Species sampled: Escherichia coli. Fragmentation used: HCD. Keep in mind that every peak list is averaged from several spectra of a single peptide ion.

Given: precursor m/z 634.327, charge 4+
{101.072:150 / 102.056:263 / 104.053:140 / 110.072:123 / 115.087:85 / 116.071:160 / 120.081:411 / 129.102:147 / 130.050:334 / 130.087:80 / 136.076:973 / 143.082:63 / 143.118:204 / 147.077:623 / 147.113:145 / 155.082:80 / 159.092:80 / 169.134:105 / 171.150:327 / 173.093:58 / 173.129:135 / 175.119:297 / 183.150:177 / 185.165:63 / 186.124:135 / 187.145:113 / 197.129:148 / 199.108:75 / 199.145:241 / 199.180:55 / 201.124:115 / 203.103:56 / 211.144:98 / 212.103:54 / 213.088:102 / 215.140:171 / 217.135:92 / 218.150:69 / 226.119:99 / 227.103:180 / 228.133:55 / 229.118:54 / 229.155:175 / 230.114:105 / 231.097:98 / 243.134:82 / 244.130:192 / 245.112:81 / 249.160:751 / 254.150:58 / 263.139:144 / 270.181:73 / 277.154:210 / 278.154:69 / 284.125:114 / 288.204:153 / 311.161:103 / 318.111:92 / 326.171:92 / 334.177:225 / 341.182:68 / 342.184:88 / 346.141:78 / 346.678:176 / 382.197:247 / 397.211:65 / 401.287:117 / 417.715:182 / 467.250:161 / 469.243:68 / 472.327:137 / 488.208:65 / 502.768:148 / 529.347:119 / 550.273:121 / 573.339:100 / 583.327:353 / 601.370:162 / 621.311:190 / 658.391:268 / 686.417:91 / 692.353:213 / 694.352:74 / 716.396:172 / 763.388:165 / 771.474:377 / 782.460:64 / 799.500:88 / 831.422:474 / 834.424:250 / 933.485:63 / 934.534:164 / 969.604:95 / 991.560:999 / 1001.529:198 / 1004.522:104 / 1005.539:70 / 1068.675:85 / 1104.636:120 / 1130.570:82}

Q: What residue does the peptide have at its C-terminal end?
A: R = arginine.

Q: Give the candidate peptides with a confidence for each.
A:
1. HNALNAAAAVAVATEEGIDDEAILR (99%)

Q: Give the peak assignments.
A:
y(1): 175.119
y(2): 288.204
y(3): 401.287
y(4): 472.327
y(5): 601.370
y(6): 716.396
y(7): 831.422
y(9): 1001.529
y(10): 1130.570
b(5): 550.273
b(6): 621.311
b(6)²⁺: 311.161
b(7): 692.353
b(7)²⁺: 346.678
b(8): 763.388
b(8)²⁺: 382.197
b(9): 834.424
b(9)²⁺: 417.715
b(10): 933.485
b(10)²⁺: 467.250
b(11): 1004.522
b(11)²⁺: 502.768
b(15)-NH3²⁺: 694.352
internal VAV: 270.181
Imm-E: 102.056
Imm-H: 110.072
b(11)+i: 1005.539